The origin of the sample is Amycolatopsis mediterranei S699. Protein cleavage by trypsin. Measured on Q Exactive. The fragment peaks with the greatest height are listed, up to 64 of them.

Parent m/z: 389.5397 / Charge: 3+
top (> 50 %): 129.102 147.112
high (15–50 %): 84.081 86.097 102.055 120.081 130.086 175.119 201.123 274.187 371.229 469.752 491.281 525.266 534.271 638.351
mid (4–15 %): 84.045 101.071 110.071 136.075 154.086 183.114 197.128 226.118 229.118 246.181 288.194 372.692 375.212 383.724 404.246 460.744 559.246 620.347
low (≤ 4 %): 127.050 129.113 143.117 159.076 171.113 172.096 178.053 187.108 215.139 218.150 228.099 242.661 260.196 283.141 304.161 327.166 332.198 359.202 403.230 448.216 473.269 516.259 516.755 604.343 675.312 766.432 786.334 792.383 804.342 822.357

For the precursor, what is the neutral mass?
Multiplying (m/z − 1.00728) by 3 gives a neutral mass of 1165.597 Da.

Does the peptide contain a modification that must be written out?
The answer is no.

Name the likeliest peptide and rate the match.
VEGDKFSGTVK
Conf.: 99%

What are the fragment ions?
147.112 is y1, 246.181 is y2, 404.246 is y4, 491.281 is y5, 638.351 is y6, 383.724 is y7^2+, 469.752 is y9^2+, 534.271 is y10^2+, 229.118 is b2, 129.102 is y1-H2O, 130.086 is y1-NH3, 473.269 is y5-H2O, 375.212 is y7-NH3^2+, 460.744 is y9-H2O^2+, 525.266 is y10-H2O^2+, 201.123 is a2, 159.076 is int GT, 448.216 is int GDKF, 84.045 is imm E-H2O, 84.081 is imm K-NH3, 102.055 is imm E, 120.081 is imm F

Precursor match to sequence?
Calculated m/z: 389.5399; error: -0.5 ppm.